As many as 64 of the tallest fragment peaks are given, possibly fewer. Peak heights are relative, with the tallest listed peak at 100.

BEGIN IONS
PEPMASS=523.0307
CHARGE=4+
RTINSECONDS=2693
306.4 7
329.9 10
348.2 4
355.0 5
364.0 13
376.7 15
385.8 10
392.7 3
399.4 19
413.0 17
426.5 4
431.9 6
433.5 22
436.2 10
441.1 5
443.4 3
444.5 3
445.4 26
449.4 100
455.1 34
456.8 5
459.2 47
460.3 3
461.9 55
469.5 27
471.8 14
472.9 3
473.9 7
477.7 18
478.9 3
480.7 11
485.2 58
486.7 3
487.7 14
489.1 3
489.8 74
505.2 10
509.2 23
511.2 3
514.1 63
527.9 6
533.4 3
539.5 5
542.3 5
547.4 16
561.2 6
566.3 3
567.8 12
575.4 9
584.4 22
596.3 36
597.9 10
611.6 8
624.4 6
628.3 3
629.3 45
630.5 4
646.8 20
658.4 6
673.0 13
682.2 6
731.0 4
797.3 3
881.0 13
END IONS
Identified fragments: 329.9 (y4^2+) | 433.5 (y2) | 461.9 (y6^2+) | 469.5 (b9-H2O^2+ or y7-H3PO4^2+) | 527.9 (b10^2+) | 542.3 (b4) | 547.4 (y9-H3PO4^2+) | 567.8 (y8^2+) | 575.4 (b11-H2O^2+) | 584.4 (b11^2+) | 596.3 (y9^2+) | 629.3 (b5) | 630.5 (b5 M+1) | 658.4 (y4) | 731.0 (y12^2+)
Ranked matches: {"[TMT6plex]-GAPSSPATGVLPS[Phospho]PQGK[TMT6plex]": "95%"}
Modified residues: a TMT 6/10/11-plex tag on the N-terminus, phosphorylation on S13 and a TMT 6/10/11-plex tag on K17; Elemental formula: C83[13C]8H152N21[15N]2O30P; Precursor error: -4.1 ppm; Bond coverage: 8 of 16; Precursor neutral mass: 2088.094 Da

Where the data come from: The origin of the sample is Homo sapiens. The study examines how short (3 h) amino acid withdrawal remodels the phosphoproteome of cytosolic and nuclear fractions of HEK293T cells. Fractionated samples from fed and starved cells were combined by TMT labelling, enriched for phosphopeptides and split into high-pH fractions. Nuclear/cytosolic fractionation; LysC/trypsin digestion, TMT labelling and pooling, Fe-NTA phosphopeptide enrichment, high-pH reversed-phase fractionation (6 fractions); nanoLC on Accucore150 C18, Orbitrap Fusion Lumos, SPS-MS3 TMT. Recorded for this sample: strain: HEK293T; material: cells; extract: phosphopeptide enrichment (Fe-NTA); fraction: 6. enzyme=trypsin. Mass spectrometer Orbitrap Fusion Lumos, fragmentation CID. Expect fragment mass errors of up to 0.5 m/z.